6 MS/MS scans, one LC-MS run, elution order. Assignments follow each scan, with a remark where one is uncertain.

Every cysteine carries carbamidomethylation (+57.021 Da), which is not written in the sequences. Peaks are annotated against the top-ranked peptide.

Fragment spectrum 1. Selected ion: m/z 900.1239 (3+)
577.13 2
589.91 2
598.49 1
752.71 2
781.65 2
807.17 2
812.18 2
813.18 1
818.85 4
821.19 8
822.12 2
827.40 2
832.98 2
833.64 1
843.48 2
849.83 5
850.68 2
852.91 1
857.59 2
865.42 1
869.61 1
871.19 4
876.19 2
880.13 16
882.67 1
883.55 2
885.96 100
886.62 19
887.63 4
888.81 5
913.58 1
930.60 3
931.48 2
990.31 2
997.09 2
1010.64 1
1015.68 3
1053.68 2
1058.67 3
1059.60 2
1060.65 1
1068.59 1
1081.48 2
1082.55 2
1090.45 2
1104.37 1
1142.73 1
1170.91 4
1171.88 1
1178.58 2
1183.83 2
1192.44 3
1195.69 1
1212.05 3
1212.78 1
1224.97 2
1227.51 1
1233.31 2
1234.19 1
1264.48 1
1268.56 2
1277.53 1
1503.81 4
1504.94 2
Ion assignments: 930.60 [y8+]; 1058.67 [y10+]; 1192.44 [y24++]; 832.98 [y25+++]; 1503.81 [b16+]; 821.19 [b17++]; 1233.31 [b25++]; 857.59 [b9-H2O+]; 876.19 [b19-H2O++]; 931.48 [y8+ M+1]; 1059.60 [y10+ M+1]; 1504.94 [b16+ M+1]
Possible identities:
#1 TTIGFGSPNRAGTSGVHGAPLGK[Carbamyl]EESK, probability 30%
#2 other, probability 70%

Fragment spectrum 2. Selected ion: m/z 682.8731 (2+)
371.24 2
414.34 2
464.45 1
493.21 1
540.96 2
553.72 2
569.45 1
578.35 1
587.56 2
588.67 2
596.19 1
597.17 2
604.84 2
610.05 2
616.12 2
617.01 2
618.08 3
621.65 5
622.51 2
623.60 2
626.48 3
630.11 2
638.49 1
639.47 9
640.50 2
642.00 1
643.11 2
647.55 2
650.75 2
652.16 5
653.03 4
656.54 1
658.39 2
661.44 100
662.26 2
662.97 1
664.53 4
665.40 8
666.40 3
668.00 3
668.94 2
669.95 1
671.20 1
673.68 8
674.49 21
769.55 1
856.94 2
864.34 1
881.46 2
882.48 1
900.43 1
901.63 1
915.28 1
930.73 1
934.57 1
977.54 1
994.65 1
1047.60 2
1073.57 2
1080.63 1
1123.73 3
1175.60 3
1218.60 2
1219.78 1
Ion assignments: 621.65 [y4+]; 881.46 [y6+]; 1123.73 [y8+]; 626.48 [y9++]; 622.51 [y4+ M+1]
Possible identities:
#1 IQELMERFK[Carbamyl]K, probability 70%
#2 [Carbamyl]-IQELMERFKK, probability 15%
#3 other, probability 15%
Localization is not certain.

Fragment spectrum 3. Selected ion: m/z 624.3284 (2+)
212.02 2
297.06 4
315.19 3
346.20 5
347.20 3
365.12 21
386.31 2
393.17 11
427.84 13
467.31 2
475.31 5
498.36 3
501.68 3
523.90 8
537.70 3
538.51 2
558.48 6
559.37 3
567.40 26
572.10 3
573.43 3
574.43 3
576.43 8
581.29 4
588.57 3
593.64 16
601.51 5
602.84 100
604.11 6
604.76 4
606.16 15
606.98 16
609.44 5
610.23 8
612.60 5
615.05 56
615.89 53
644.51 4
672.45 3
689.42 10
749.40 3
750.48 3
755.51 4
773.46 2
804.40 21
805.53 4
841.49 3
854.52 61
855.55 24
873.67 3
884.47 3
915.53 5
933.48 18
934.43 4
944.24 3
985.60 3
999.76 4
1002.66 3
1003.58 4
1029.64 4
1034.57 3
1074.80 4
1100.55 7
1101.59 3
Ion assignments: 346.20 [y3+]; 475.31 [y4+]; 576.43 [y5+]; 689.42 [y6+]; 804.40 [y7+]; 933.48 [y8+]; 467.31 [y8++]; 567.40 [y10++]; 315.19 [b3+]; 773.46 [b7+]; 915.53 [y8-H2O+]; 1029.64 [y9-NH3+]; 297.06 [b3-H2O+]; 884.47 [b8-H2O+]; 615.05 [parent-H2O++]; 805.53 [y7+ M+1]; 934.43 [y8+ M+1]
Possible identities:
#1 [Carbamyl]-ASLEDLTEAKK, probability 80%
#2 other, probability 20%

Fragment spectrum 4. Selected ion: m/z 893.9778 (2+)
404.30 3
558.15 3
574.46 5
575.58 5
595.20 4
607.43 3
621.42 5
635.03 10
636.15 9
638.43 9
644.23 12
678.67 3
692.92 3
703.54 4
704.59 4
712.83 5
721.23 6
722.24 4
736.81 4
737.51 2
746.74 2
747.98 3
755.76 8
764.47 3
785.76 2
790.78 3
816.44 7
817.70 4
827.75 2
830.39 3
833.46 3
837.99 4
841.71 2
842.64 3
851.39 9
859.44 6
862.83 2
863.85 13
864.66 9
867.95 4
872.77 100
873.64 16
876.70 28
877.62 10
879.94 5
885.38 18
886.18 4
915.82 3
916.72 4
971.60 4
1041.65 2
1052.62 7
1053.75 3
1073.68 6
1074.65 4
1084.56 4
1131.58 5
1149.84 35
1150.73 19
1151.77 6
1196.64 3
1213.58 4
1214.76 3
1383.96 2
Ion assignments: 404.30 [y4+]; 574.46 [y6+]; 703.54 [y7+]; 816.44 [y8+]; 1052.62 [y10+]; 1149.84 [y11+]; 644.23 [y12++]; 638.43 [b6+]; 872.77 [b8+]; 971.60 [b9+]; 1084.56 [b10+]; 1213.58 [b11+]; 635.03 [y12-H2O++]; 755.76 [b15-H2O++]; 885.38 [parent-H2O++]; 873.64 [b8+ M+1]; 1053.75 [y10+ M+1]; 1150.73 [y11+ M+1]; 1214.76 [b11+ M+1]
Possible identities:
#1 [Carbamyl]-ATVADHPHVLEGIGSLK, probability 85%
#2 other, probability 15%
Explained intensity: 55%; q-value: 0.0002

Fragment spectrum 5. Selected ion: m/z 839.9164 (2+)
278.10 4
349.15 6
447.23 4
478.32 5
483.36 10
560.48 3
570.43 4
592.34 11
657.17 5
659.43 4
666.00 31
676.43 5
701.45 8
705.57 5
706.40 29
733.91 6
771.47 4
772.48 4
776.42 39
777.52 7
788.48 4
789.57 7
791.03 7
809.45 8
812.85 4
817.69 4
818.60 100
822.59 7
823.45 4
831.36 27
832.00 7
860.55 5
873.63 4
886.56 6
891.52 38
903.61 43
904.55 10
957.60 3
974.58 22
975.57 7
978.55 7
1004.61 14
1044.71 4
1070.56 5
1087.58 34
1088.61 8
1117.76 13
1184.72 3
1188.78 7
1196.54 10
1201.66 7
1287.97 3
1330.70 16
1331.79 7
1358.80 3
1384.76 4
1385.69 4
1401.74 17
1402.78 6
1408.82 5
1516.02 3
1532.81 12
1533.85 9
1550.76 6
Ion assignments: 278.10 [y2+]; 349.15 [y3+]; 478.32 [y4+]; 592.34 [y5+]; 705.57 [y6+]; 776.42 [y7+]; 891.52 [y8+]; 978.55 [y9+]; 1196.54 [y11+]; 1408.82 [y13+]; 483.36 [b4+]; 570.43 [b5+]; 701.45 [b6+]; 788.48 [b7+]; 903.61 [b8+]; 974.58 [b9+]; 1087.58 [b10+]; 1201.66 [b11+]; 1330.70 [b12+]; 666.00 [b12++]; 1401.74 [b13+]; 1532.81 [b14+]; 771.47 [b7-NH3+]; 886.56 [b8-NH3+]; 957.60 [b9-NH3+]; 1070.56 [b10-NH3+]; 1184.72 [b11-NH3+]; 1384.76 [b13-NH3+]; 777.52 [y7+ M+1]; 904.55 [b8+ M+1]; 975.57 [b9+ M+1]; 1088.61 [b10+ M+1]; 1331.79 [b12+ M+1]; 1385.69 [b13-NH3+ M+1]; 1402.78 [b13+ M+1]; 1533.85 [b14+ M+1]
Possible identities:
#1 [Carbamyl]-ARVISMSDAINEAMK, probability 85%
#2 other, probability 15%
Explained intensity: 59%; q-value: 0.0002

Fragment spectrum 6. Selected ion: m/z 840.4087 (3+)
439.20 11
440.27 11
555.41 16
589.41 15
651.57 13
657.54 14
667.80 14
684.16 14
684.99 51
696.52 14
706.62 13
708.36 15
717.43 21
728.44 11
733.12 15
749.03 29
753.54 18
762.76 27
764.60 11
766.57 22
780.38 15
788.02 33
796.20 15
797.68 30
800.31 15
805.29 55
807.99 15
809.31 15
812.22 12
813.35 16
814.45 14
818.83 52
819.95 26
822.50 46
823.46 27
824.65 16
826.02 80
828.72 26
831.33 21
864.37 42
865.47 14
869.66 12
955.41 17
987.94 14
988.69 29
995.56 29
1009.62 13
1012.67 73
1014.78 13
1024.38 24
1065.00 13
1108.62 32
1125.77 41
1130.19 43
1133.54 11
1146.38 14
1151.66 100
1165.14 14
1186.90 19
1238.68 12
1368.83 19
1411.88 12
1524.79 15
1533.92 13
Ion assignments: 589.41 [y5+]; 717.43 [y6+]; 864.37 [y7+]; 995.56 [y8+]; 1108.62 [y9+]; 1368.83 [y11+]; 684.99 [y11++]; 766.57 [y12++]; 988.69 [b9+]; 1151.66 [b10+]; 1411.88 [b12+]; 706.62 [b12++]; 1524.79 [b13+]; 828.72 [b14++]; 1130.19 [b19++]; 1014.78 [b17-H2O++]; 865.47 [y7+ M+1]
Possible identities:
#1 [Carbamyl]-LAMLRSESGYPYIMFQDNVNK, probability 50%
#2 [Carbamyl]-LAMIRSESGYPYIMFQDNVNK, probability 35%
#3 other, probability 15%
Leucine and isoleucine cannot be told apart here.

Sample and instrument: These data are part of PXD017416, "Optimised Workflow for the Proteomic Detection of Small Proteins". Biological source: Bacillus subtilis subsp. subtilis str. 168. The sample: strain: 168 trp+; material: cells; extract: Lys-C digest; method: LTQ Orbitrap Elite, CID. Fragmented by CID. Fragment masses are of low resolution, good to about 0.5 m/z.